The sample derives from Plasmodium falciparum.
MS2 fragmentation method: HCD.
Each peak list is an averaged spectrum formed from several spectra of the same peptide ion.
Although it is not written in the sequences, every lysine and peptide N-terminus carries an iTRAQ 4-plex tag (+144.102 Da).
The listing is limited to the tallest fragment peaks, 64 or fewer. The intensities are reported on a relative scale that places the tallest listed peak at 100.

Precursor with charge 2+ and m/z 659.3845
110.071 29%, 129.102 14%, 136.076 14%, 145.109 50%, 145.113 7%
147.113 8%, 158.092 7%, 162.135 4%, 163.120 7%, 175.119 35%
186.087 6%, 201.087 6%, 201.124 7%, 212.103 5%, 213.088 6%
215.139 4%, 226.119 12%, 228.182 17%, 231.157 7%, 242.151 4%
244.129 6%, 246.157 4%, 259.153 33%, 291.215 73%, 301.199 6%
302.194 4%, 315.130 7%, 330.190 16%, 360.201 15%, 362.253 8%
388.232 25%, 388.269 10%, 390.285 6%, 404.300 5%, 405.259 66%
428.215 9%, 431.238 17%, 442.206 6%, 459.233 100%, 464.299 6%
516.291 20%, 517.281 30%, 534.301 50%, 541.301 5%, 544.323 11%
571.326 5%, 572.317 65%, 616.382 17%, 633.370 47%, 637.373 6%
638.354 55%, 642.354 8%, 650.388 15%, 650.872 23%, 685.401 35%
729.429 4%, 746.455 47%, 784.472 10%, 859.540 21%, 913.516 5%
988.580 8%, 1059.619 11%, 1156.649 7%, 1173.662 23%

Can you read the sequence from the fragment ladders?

The precursor appears at m/z 659.3845 with charge 2+; its neutral mass is 1316.754 Da.

Beginning at water plus a proton (19.018), read the y ions from the C-terminus:
y1 291.215: +272.197 = K(+144.10)
y2 405.259: +114.044 = N
y3 534.301: +129.042 = E
y4 633.370: +99.069 = V
y5 746.455: +113.085 = L/I
y6 859.540: +113.085 = L/I
y7 988.580: +129.040 = E
y8 1059.619: +71.039 = A
Last y ion to MH+: 258.14 = N with the terminal +144.10

b series, reading in from the N-terminus, initial value a proton (1.007):
b1 259.153: +258.146 = N with the terminal +144.10
b2 330.190: +71.037 = A
b3 459.233: +129.043 = E
b4 572.317: +113.084 = L/I
b5 685.401: +113.084 = L/I
b6 784.472: +99.071 = V
b7 913.516: +129.044 = E
MH+ - H2O - last b ion: 386.24 = possibly K(+144.10) + N

Match: NAEILVENK, calculated mass 1316.754 Da. These steps cannot tell L from I.

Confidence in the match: 0.99
Assignments: y1 = 291.215, y2 = 405.259, y3 = 534.301, y4 = 633.370, y5 = 746.455, y6 = 859.540, y7 = 988.580, y8 = 1059.619, b1 = 259.153, b2 = 330.190, b3 = 459.233, b4 = 572.317, b5 = 685.401, b6 = 784.472, b7 = 913.516, y2-NH3 = 388.232, y3-H2O = 516.291, y5-NH3 = 729.429, b3-NH3 = 442.206, a1 = 231.157, a2 = 302.194, a3 = 431.238, a4 = 544.323, p-NH3^2 = 650.872, internal AE = 201.087, cleaved tag = 145.109